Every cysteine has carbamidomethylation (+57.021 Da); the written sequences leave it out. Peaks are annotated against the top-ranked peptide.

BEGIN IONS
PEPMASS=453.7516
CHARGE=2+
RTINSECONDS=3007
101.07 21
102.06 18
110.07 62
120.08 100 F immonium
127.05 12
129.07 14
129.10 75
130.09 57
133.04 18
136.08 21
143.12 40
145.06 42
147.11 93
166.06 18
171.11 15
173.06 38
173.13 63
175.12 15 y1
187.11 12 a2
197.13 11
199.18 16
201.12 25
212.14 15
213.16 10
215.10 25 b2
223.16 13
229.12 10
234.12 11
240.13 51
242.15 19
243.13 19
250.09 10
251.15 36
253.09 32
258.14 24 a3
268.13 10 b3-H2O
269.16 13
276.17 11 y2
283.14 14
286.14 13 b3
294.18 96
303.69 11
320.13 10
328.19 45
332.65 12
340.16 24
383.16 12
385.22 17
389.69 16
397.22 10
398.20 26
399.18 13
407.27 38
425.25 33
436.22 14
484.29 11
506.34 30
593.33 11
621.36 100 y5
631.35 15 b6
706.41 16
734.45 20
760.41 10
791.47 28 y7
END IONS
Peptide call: DVAVVFTR
Probability correct: 0.90
Close rivals: none found
Elemental formula: C41H67N11O12 | Share of listed intensity explained: 20% | Bonds covered: 5 of 7 | From protein: Zinc finger protein 233 (ZNF233, A6NK53)

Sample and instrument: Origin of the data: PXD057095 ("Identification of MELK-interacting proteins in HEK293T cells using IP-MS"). Species sampled: Homo sapiens. Proteins were subjected to digestion with trypsin. Spectra were acquired by HCD fragmentation; the instrument was Q Exactive HF.